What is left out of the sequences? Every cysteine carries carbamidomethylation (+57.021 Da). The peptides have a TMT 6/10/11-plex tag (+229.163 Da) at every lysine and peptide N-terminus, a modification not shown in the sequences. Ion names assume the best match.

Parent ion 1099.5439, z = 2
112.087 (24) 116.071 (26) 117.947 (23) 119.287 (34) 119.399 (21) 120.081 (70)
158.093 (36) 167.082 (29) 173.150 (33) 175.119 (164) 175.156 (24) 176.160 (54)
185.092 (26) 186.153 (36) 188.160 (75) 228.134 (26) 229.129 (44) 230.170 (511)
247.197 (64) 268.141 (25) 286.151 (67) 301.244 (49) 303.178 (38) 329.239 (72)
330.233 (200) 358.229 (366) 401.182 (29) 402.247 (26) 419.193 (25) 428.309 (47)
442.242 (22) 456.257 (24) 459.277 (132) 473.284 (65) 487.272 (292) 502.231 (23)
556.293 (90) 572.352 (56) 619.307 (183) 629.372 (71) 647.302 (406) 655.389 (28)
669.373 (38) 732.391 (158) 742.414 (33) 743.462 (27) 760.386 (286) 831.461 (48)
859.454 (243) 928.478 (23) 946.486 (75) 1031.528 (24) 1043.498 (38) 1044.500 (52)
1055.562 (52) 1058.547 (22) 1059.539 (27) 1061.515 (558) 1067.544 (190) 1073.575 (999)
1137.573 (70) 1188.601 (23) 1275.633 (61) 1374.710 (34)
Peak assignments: 112.087 [Imm-R-NH3] | 120.081 [Imm-F] | 158.093 [y1-NH3] | 167.082 [int PS-H2O] | 175.119 [y1] | 185.092 [int PS] | 228.134 [int VQ] | 230.170 [cleaved tag] | 286.151 [y2-NH3] | 303.178 [y2] | 330.233 [a1] | 358.229 [b1] | 402.247 [y3] | 419.193 [int PSFS] | 456.257 [y4-NH3] | 459.277 [a2] | 473.284 [y4] | 487.272 [b2] | 502.231 [int ECIV] | 572.352 [y5] | 619.307 [a3] | 647.302 [b3] | 655.389 [y6-CH4SO] | 732.391 [a4] | 760.386 [b4] | 831.461 [a5] | 859.454 [b5] | 928.478 [b6-H2O] | 946.486 [b6] | 1043.498 [b7-H2O] | 1061.515 [b7] | 1067.544 [parent-CH4SO²⁺] | 1073.575 [y10-CH4SO] | 1137.573 [y10] | 1188.601 [y11-CH4SO] | 1275.633 [y12-CH4SO] | 1374.710 [y13-CH4SO]
Possible identities:
- QECIVSDPSFSM(ox)VAVQR (99%)
Mods: oxidation on M12 | Formula: C90[13C]4H153N24[15N]O31S2 | Calculated monoisotopic mass: 2197.0710 Da | Error: +1.0 ppm | Backbone bonds with an ion: 12 of 16 | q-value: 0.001 | Protein: Cardiomyopathy-associated protein 5 (Cmya5, Q70KF4) | Species: Mus musculus | Measured neutral mass: 2197.073 Da | Residues the ladder does not order: P8-M12

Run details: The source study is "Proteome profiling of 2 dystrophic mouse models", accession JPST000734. Species of origin: Mus musculus. Conditions of this sample: strain: C57BL/6 background; material: tibialis anterior muscle; health: mixed: healthy and Duchenne muscular dystrophy models; multiplexed genotypes: wild type, mdx, mdx52 (3 mice each); fraction: IEF fraction 28. Peptides were generated by digestion with trypsin. Instrument: Q Exactive, HCD.